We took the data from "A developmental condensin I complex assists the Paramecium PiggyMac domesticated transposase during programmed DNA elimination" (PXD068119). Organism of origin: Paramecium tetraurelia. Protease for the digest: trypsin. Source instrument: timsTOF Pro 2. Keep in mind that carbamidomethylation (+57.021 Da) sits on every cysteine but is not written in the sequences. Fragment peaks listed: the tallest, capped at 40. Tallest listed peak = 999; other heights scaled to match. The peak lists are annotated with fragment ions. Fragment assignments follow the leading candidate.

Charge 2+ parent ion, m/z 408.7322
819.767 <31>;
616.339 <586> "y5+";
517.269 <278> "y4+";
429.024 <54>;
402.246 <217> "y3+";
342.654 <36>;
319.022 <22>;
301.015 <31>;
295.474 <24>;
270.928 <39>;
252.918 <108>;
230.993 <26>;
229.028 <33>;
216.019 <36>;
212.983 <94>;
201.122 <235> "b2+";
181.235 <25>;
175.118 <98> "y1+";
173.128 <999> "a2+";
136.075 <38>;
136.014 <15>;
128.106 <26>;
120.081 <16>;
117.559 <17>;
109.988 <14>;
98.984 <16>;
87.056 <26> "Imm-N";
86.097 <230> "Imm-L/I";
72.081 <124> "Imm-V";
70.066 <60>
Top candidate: SLVDNLR
Assignment confidence: 60%
Other possibilities: SLVDNIR - 30%